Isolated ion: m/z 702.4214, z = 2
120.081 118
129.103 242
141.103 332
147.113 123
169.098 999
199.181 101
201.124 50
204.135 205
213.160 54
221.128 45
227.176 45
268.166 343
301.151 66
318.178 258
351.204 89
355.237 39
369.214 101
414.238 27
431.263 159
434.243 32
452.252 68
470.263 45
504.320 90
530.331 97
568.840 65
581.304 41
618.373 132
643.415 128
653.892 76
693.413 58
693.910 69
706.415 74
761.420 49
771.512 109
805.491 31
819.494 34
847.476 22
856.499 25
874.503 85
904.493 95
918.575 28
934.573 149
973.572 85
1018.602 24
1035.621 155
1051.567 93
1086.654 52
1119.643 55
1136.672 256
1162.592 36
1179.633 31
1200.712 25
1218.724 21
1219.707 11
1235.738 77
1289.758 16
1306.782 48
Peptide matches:
#1 PAVTTYKLVINGK [probable]
Molecular formula: C65H110N16O18; Matched intensity: 85%; Measured neutral mass: 1402.828 Da; Specificity: one end was not made by the enzyme; Order not fixed by the main ion series: none
What each peak is:
ion	m/z
y1-H2O	129.103
a2	141.103
y1	147.113
b2	169.098
int(VT)	201.124
y2	204.135
int(LV)	213.160
b3	268.166
y3-NH3	301.151
y3	318.178
b4-H2O	351.204
b4	369.214
y4-NH3	414.238
y4	431.263
b5-H2O	452.252
b5	470.263
int(YKLV)	504.320
y5	530.331
y10²⁺	568.840
y11²⁺	618.373
y6	643.415
y12²⁺	653.892
precursor-H2O²⁺	693.413
precursor-NH3²⁺	693.910
b7	761.420
y7	771.512
b8-H2O	856.499
b8	874.503
y8	934.573
b9	973.572
y9-NH3	1018.602
y9	1035.621
b10	1086.654
y10-NH3	1119.643
y10	1136.672
b11	1200.712
y11	1235.738
y12-NH3	1289.758
y12	1306.782

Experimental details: The biological material was derived from Plasmodium falciparum 3D7. Sample details: strain: 3D7. Proteolysis was carried out with trypsin. Fragmentation: HCD; instrument: Q Exactive HF-X.